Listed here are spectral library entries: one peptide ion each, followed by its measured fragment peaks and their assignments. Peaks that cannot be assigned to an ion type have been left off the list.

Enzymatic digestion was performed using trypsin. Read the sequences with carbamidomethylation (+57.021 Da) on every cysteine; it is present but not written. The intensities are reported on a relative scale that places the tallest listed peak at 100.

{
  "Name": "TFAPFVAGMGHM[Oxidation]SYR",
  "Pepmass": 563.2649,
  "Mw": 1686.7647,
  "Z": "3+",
  "peakList": [
  {"x": 1124.499, "RelativeIntensity": 55, "ann": "y10"},
  {"x": 1060.499, "RelativeIntensity": 90, "ann": "y10-CH4SO"},
  {"x": 1025.422, "RelativeIntensity": 77, "ann": "y9"},
  {"x": 954.393, "RelativeIntensity": 100, "ann": "y8"},
  {"x": 890.394, "RelativeIntensity": 71, "ann": "y8-CH4SO"},
  {"x": 766.338, "RelativeIntensity": 25, "ann": "y6"},
  {"x": 709.313, "RelativeIntensity": 32, "ann": "y5"},
  {"x": 702.332, "RelativeIntensity": 47, "ann": "y6-CH4SO"},
  {"x": 684.818, "RelativeIntensity": 63, "ann": "y12++"},
  {"x": 652.815, "RelativeIntensity": 15, "ann": "y12-CH4SO++"},
  {"x": 513.226, "RelativeIntensity": 16, "ann": "y9++"},
  {"x": 508.254, "RelativeIntensity": 11, "ann": "y4-CH4SO"},
  {"x": 425.213, "RelativeIntensity": 20, "ann": "y3"},
  {"x": 318.180, "RelativeIntensity": 12, "ann": "internal FVA"}
]
}
Assignment confidence: 0.99

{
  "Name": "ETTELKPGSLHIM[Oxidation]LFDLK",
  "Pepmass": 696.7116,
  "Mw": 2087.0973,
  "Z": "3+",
  "peakList": [
  {"x": 1858.017, "RelativeIntensity": 45, "ann": "y16"},
  {"x": 1828.933, "RelativeIntensity": 100, "ann": "b16"},
  {"x": 1514.847, "RelativeIntensity": 47, "ann": "y13"},
  {"x": 1039.539, "RelativeIntensity": 13, "ann": "b10-NH3"},
  {"x": 1032.550, "RelativeIntensity": 12, "ann": "y8"},
  {"x": 962.496, "RelativeIntensity": 14, "ann": "b17-H2O++"},
  {"x": 906.471, "RelativeIntensity": 28, "ann": "b16-NH3++"},
  {"x": 814.472, "RelativeIntensity": 35, "ann": "y14++"},
  {"x": 782.415, "RelativeIntensity": 35, "ann": "y6"},
  {"x": 727.384, "RelativeIntensity": 19, "ann": "b13++"},
  {"x": 702.381, "RelativeIntensity": 36, "ann": "b6"},
  {"x": 690.711, "RelativeIntensity": 39, "ann": "p-H2O+++"},
  {"x": 620.011, "RelativeIntensity": 16, "ann": "y16+++"},
  {"x": 597.310, "RelativeIntensity": 12, "ann": "b11++"},
  {"x": 588.319, "RelativeIntensity": 11, "ann": "b11-H2O++"},
  {"x": 556.274, "RelativeIntensity": 20, "ann": "b5-H2O"},
  {"x": 522.297, "RelativeIntensity": 17, "ann": "y4"},
  {"x": 461.192, "RelativeIntensity": 18, "ann": "b4"},
  {"x": 443.189, "RelativeIntensity": 14, "ann": "b4-H2O"}
]
}
Assignment confidence: 0.99

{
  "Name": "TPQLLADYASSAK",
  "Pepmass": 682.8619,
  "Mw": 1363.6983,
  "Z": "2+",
  "peakList": [
  {"x": 1364.715, "RelativeIntensity": 84, "ann": "p"},
  {"x": 1263.669, "RelativeIntensity": 46, "ann": "y12"},
  {"x": 1166.609, "RelativeIntensity": 34, "ann": "y11"},
  {"x": 1148.610, "RelativeIntensity": 16, "ann": "y11-H2O"},
  {"x": 1129.560, "RelativeIntensity": 4, "ann": "b11-H2O"},
  {"x": 1038.551, "RelativeIntensity": 59, "ann": "y10"},
  {"x": 1020.538, "RelativeIntensity": 2, "ann": "y10-H2O"},
  {"x": 925.464, "RelativeIntensity": 100, "ann": "y9"},
  {"x": 812.383, "RelativeIntensity": 92, "ann": "y8"},
  {"x": 741.346, "RelativeIntensity": 31, "ann": "y7"},
  {"x": 739.411, "RelativeIntensity": 5, "ann": "b7"},
  {"x": 674.356, "RelativeIntensity": 4, "ann": "p-NH3++"},
  {"x": 673.856, "RelativeIntensity": 3, "ann": "p-H2O++"},
  {"x": 638.356, "RelativeIntensity": 6, "ann": "internal PQLLAD"},
  {"x": 626.318, "RelativeIntensity": 12, "ann": "y6"},
  {"x": 624.365, "RelativeIntensity": 5, "ann": "b6"},
  {"x": 623.820, "RelativeIntensity": 2, "ann": "y12-NH3++"},
  {"x": 553.339, "RelativeIntensity": 10, "ann": "b5"},
  {"x": 535.326, "RelativeIntensity": 5, "ann": "b5-H2O"},
  {"x": 525.343, "RelativeIntensity": 2, "ann": "a5"},
  {"x": 452.292, "RelativeIntensity": 8, "ann": "internal PQLL"},
  {"x": 440.253, "RelativeIntensity": 18, "ann": "b4"},
  {"x": 392.219, "RelativeIntensity": 9, "ann": "y4"},
  {"x": 327.171, "RelativeIntensity": 6, "ann": "b3"},
  {"x": 305.188, "RelativeIntensity": 4, "ann": "y3"}
]
}
Assignment confidence: 0.99